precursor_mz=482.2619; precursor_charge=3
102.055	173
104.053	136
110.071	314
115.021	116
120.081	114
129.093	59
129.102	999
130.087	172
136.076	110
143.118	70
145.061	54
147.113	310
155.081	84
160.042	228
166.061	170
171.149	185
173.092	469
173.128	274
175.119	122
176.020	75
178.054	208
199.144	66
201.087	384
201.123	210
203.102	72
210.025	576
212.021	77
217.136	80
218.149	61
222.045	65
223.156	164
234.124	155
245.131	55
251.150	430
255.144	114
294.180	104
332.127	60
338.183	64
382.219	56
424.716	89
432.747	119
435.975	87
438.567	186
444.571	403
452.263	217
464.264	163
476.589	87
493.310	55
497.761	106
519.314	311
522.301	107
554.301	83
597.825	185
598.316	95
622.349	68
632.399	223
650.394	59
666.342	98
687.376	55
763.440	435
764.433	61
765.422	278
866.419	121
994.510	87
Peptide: LHSIKDEEAKFK
Assignment confidence: fairly high
Precursor error: -5.7 ppm | Explained intensity: 35% | Cleavages seen: 9 of 11 | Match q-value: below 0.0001 | Precursor neutral mass: 1443.764 Da
Fragment matches: 129.102 -> y1-H2O; 251.150 -> b2; 110.071 -> immonium H; 147.113 -> y1; 597.825 -> y10 2+; 102.055 -> immonium E; 130.087 -> y1-NH3; 223.156 -> a2; 866.419 -> y7; 120.081 -> immonium F; 497.761 -> y8 2+; 294.180 -> y2; 666.342 -> y11 2+; 424.716 -> y7-H2O 2+; 994.510 -> y8; 476.589 -> prec-NH3 3+; 554.301 -> y9 2+; 622.349 -> y5; 338.183 -> b3; 493.310 -> y4

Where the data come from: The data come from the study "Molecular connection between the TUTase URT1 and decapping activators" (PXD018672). The origin of the sample is Arabidopsis thaliana. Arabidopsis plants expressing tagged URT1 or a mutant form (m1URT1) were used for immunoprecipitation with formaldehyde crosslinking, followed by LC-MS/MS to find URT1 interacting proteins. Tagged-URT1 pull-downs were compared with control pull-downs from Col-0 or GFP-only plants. Protein digestion was performed with trypsin.